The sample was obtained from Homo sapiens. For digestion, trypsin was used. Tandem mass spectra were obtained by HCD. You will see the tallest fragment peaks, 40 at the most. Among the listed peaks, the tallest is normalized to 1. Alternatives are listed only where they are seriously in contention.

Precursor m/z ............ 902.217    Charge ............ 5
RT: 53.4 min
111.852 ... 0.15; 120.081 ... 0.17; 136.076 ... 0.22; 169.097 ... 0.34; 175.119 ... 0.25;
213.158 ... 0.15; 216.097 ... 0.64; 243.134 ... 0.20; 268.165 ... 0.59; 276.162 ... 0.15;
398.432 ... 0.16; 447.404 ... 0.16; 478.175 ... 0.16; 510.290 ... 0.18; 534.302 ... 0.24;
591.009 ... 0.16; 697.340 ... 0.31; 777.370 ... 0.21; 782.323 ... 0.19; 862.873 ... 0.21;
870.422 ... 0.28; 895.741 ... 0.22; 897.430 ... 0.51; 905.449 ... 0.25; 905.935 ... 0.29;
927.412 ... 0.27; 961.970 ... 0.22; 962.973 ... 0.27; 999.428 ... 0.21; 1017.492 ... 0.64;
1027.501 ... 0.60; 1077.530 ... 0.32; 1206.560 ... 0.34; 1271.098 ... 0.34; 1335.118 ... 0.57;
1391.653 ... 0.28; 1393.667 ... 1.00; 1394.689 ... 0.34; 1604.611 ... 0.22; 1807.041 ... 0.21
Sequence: ADSQEPSHFDSQQPAVLEEEEVMIAHAHPQEVYNEYVPR selected as M+1
Confidence in the match: about even
Explained peaks:
| m/z | ion |
|---|---|
| 120.081 | imm(F) |
| 136.076 | imm(Y) |
| 175.119 | y1 |
| 268.165 | internal PAV |
| 510.290 | internal PAVLE |
| 534.302 | y4 |
| 697.340 | y11(2+) |
| 862.873 | b16(2+) |
| 905.449 | y15(2+) |
| 961.970 | y16(2+) |
| 999.428 | b9 |
| 1027.501 | y17(2+) |
| 1335.118 | y22(2+) |
| 1391.653 | y23(2+) |
| 1393.667 | y11 |